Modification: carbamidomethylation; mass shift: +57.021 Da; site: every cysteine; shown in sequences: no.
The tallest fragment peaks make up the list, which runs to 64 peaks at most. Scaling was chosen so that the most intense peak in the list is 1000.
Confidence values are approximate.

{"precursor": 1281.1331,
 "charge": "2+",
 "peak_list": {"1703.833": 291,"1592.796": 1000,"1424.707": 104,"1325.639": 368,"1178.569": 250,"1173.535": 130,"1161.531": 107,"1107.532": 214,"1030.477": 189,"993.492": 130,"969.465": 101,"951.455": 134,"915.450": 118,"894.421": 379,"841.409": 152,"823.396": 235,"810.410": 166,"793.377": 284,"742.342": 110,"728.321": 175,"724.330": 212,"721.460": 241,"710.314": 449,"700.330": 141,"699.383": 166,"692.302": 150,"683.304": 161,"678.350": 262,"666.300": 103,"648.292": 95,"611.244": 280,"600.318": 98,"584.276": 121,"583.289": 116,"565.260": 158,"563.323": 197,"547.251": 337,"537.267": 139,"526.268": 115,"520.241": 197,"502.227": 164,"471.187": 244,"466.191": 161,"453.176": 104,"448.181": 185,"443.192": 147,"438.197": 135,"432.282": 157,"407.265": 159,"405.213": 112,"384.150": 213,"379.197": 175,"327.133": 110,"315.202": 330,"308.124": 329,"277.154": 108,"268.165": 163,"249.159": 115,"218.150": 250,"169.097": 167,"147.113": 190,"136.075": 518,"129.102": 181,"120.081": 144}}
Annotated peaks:
mz,ion
120.081,imm. F
129.102,a2
136.075,imm. Y
147.113,y1
169.097,PA internal
218.150,y2
249.159,YI-CO internal
268.165,PAV internal
277.154,YI internal
308.124,SGY internal
327.133,YY internal
405.213,YIQ internal
432.282,y4
471.187,SGYY internal
537.267,a6
547.251,b6-H2O
563.323,y5
565.260,b6
600.318,PAVFAN internal
678.350,y6
700.330,a7
710.314,b7-H2O
728.321,b7
793.377,y7
823.396,b8-H2O
841.409,b8
894.421,y8
951.455,b9-H2O
969.465,b9
993.492,y9
1107.532,y10
1178.569,y11
1325.639,y12
1424.707,y13
1592.796,y15
1703.833,y16-NH3
Peptide: VGTSGYYIQPAVFANVTDDMTIAK
Reliability: 99%
Modified residues: none
Share of listed intensity explained: 65%
Order not fixed by the main ion series: V1-Y6, P10-A11, T21-I22

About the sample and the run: Organisms in this study: Spodoptera frugiperda and Trichoplusia ni. Sample conditions: strain: Sf21; material: cells; extract: tryptic peptides, high pH reversed-phase prefractionated; method: MaxQuant Andromeda peak list, HCD FTMS. The enzyme used for digestion was trypsin. Note that fragments of known charge are reported as if singly charged.